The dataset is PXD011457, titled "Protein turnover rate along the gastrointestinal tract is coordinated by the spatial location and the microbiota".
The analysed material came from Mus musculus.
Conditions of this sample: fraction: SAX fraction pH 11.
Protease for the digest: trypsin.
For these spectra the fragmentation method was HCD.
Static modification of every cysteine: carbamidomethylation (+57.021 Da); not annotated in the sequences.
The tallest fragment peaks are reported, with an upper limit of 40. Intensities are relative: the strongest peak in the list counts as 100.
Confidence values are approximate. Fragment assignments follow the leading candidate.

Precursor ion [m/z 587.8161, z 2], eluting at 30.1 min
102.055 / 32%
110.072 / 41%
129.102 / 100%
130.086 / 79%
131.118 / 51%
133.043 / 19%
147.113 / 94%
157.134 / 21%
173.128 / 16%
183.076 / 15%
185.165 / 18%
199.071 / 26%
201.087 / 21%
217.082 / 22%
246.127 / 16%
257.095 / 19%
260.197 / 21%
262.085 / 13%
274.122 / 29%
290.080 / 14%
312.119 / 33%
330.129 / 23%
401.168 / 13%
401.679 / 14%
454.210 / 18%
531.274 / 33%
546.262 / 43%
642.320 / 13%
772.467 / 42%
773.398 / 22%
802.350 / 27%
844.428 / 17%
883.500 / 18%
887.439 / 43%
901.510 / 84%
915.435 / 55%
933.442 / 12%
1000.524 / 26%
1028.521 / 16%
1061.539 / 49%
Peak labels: 147.113 -> y1 | 260.197 -> y2 | 772.467 -> y7 | 901.510 -> y8 | 1061.539 -> y9 | 531.274 -> y9 2+ | 274.122 -> b2 | 915.435 -> b8 | 1028.521 -> b9 | 129.102 -> y1-H2O | 130.086 -> y1-NH3 | 883.500 -> y8-H2O | 246.127 -> a2 | 887.439 -> a8 | 1000.524 -> a9 | 183.076 -> internal EA-H2O | 201.087 -> internal EA | 262.085 -> internal CE-CO | 290.080 -> internal CE | 102.055 -> E immonium | 133.043 -> C(cam) immonium
Proposed peptide: ICEADRVAIK - confident
Modifications: only the fixed ones | Chemical formula: C49H87N15O16S | Precursor error: +0.0 ppm | Explained intensity: 65% | Backbone bonds with an ion: 5 of 9 | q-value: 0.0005 | From protein: Exportin-2 (Cse1l, Q9ERK4) | Position in protein: 84-93 | Species: Mus musculus | Precursor neutral mass: 1173.618 Da